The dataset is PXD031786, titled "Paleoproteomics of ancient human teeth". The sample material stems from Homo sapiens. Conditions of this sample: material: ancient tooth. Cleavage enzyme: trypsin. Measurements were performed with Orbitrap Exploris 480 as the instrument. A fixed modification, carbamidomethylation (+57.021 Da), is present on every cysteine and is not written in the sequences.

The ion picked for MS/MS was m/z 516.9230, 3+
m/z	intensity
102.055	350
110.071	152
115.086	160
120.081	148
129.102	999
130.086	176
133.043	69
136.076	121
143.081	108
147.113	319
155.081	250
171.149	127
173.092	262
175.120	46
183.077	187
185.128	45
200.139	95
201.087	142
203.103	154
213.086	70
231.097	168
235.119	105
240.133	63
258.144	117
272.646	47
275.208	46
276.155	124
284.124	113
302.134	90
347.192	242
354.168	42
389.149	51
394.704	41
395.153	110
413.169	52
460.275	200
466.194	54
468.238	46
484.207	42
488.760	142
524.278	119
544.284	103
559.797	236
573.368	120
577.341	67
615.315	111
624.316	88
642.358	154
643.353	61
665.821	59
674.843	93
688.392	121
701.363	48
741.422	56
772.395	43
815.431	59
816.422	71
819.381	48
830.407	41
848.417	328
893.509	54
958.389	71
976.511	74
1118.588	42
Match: EATEAAKCN[+0.9840]LLAEK (confidence 99%)
Mods: deamidation on N9
Chemical formula: C64H109N17O25S
Theoretical neutral mass: 1547.7501 Da
Mass error: -1.9 ppm
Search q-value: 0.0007
Source protein: Alpha-2-HS-glycoprotein (AHSG, P02765)
Ion assignments: 102.055 [a1] | 115.086 [int(AA-CO)] | 129.102 [y1-H2O] | 130.086 [y1-NH3] | 133.043 [imm. C(cam)] | 143.081 [int(AA)] | 147.113 [y1] | 173.092 [a2] | 183.077 [b2-H2O] | 185.128 [int(LA)] | 200.139 [int(AK)] | 201.087 [b2] | 203.103 [int(TE-CO)] | 213.086 [int(TE-H2O)] | 231.097 [int(TE)] | 258.144 [y2-H2O] | 276.155 [y2] | 284.124 [b3-H2O] | 302.134 [b3] | 347.192 [y3] | 389.149 [int(CN[+0.9840]L)] | 413.169 [b4-H2O] | 460.275 [y4] | 484.207 [b5-H2O] | 488.760 [y8^2+] | 524.278 [y9^2+] | 559.797 [y10^2+] | 615.315 [y11-H2O^2+] | 624.316 [y11^2+] | 674.843 [y12^2+] | 688.392 [y6] | 830.407 [y7-H2O] | 848.417 [y7] | 958.389 [b9-H2O] | 976.511 [y8] | 1118.588 [y10]